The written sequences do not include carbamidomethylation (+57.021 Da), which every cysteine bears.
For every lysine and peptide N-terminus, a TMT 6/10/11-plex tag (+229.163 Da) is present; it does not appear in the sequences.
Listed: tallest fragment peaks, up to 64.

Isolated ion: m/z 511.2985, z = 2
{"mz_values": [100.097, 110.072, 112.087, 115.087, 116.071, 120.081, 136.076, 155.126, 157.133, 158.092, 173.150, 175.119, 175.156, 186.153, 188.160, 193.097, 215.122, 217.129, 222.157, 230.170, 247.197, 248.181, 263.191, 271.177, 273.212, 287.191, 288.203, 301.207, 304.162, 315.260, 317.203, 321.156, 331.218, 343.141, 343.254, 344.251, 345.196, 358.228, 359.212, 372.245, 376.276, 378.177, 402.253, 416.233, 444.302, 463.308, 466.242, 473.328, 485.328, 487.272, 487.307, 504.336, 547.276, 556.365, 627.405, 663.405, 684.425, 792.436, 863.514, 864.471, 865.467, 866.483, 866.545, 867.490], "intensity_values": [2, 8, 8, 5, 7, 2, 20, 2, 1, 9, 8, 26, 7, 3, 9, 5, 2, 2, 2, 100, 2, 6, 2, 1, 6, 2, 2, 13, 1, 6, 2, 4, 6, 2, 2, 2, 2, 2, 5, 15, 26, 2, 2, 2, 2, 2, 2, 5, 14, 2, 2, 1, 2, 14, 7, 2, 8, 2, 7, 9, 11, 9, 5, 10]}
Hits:
1. AAIAAGYR | very strong
Chemical formula: C43[13C]4H77N12[15N]O12
Monoisotopic mass: 1020.5919 Da
Error: -9.3 ppm
Cleavages seen: 7 of 7
Measured neutral mass: 1020.582 Da
Order not fixed by the main ion series: none
Assigned peaks: tag ion (230.170); y1 (175.119); Y immonium (136.076); b2 (372.245); b4 (556.365); b3 (485.328); b1 (301.207); y1-17 (158.092); b6 (684.425); R-17 immonium (112.087); b5 (627.405); a1 (273.212); y2-17 (321.156); y4 (466.242); y3-17 (378.177); a2 (344.251)

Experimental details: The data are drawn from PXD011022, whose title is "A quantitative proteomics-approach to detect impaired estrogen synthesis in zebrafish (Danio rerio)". Derived from Danio rerio. Sample details: material: testis; time: 21 days exposure. The digest was prepared with trypsin. The measurements were made on Q Exactive.